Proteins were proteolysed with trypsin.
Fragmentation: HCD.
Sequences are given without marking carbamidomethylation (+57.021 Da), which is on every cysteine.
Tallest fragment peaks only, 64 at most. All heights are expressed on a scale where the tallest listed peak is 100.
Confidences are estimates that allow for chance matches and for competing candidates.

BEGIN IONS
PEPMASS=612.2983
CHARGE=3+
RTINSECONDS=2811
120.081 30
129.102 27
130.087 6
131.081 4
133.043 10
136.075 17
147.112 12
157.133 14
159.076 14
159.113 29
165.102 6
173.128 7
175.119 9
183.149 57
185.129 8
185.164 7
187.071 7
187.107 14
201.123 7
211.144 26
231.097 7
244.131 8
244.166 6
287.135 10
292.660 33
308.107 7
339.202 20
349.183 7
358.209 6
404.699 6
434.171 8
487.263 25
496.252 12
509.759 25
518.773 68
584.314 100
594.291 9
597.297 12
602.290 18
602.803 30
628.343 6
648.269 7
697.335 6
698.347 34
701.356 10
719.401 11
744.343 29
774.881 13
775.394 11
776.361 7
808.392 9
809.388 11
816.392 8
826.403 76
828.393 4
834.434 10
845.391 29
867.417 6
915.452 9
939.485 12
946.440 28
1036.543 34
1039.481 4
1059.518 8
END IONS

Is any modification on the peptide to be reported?
Yes. To report: oxidation on M4.

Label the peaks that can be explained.
- a2, 131.08
- Imm-C(cam), 133.04
- b2, 159.08
- y1, 175.12
- y4^2+, 244.13
- b3, 287.14
- y5^2+, 292.66
- b4, 434.17
- y4, 487.26
- y5, 584.31
- b6, 648.27
- y12^2+, 701.36
- y6, 744.34
- y13^2+, 774.88
- b7, 776.36
- y7, 845.39
- y15^2+, 867.42
- y8, 946.44
- y9, 1059.52

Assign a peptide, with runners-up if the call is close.
1. TGQM[Oxidation]VDKITTCPPNTR [almost certain, 99%]

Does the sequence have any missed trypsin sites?
Missed cleavage count: 1; located after K7.

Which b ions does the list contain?
b2, b3, b4, b6 and b7.

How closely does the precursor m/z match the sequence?
Error +1.0 ppm vs. calculated m/z 612.2977.

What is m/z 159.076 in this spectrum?
The signal at m/z 159.076 corresponds to b2, namely the first 2 residues (TG), charge 1+.